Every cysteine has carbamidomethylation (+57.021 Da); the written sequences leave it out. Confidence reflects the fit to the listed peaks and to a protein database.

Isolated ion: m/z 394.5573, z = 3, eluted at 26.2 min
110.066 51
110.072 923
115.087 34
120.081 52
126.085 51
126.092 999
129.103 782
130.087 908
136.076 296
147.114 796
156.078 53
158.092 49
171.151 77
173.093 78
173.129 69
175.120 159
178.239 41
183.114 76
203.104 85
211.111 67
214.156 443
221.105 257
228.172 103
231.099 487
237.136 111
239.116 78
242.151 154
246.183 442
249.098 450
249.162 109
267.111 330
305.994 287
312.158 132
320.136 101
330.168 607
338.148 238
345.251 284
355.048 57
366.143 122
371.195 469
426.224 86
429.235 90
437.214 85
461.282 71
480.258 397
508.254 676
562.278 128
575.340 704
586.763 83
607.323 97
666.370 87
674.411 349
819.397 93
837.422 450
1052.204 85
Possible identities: {"[Acetyl]-KAEHVTEVVK": "near certain, 99%"}
Error: +4.1 ppm
Explained intensity: 76%
Backbone bonds with an ion: 7 of 9
Protein: Tumor protein 63 (TP63, Q9H3D4)
Position in protein: 233-242
Species: Homo sapiens
Observed mass: 1180.650 Da
Order not shown by the fragments: K1-A2, T6-E7
Peak annotations: 110.07 imm(H), 129.10 y(1)-H2O, 130.09 y(1)-NH3, 147.11 y(1), 173.13 y(3)²⁺, 203.10 internal TE-CO, 214.16 a(2), 228.17 y(2)-H2O, 231.10 internal TE, 237.14 internal HV, 239.12 internal EH-CO, 242.15 b(2), 246.18 y(2), 249.10 internal EH-H2O, 267.11 internal EH, 312.16 internal VTE-H2O, 320.14 internal AEH-H2O, 330.17 internal VTE, 338.15 internal AEH, 345.25 y(3), 371.20 b(3), 429.24 internal VTEV, 437.21 internal AEHV, 480.26 a(4), 508.25 b(4), 575.34 y(5), 607.32 b(5), 674.41 y(6), 819.40 b(7)-H2O, 837.42 b(7)

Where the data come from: Species: Homo sapiens. The protease here was trypsin. Which fragmentation method? HCD.